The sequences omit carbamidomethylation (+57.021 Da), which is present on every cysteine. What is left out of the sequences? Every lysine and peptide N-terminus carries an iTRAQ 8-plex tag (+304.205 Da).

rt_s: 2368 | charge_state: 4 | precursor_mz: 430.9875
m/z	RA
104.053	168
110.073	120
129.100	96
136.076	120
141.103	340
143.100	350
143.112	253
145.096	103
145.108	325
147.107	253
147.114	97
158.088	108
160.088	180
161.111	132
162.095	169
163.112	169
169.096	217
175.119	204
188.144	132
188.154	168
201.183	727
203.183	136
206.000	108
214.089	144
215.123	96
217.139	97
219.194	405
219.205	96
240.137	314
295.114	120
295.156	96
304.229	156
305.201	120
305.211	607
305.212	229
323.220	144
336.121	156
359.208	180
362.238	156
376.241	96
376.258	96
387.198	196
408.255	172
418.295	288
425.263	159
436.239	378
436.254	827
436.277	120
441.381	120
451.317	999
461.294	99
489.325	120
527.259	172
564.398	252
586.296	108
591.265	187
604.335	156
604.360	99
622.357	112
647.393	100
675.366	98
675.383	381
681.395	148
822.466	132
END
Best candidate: MPAAFMGM[Oxidation]LK 55%; or MPAAFM[Oxidation]GMLK 40%
Assigned peaks for the leading candidate: 104.053 (imm(M)) | 305.211 (whole tag) | 387.198 (int. PAAF) | 408.255 (a_1) | 436.254 (b_1) | 451.317 (y_1) | 564.398 (y_2) | 604.335 (b_3) | 675.383 (b_4)

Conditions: Sample from Mus musculus. Sample details: material: cultured fibroblast cells; time: 24 h treatment; medium: DMEM with 10% fetal bovine serum; mixed in run: normal NIH-3T3 and Ras-transformed NIH-3T3 cells treated with vehicle (DMSO), geldanamycin, PU-H71 or pochoxime A. The peptides come from proteins digested with trypsin. These spectra were measured on TripleTOF 5600.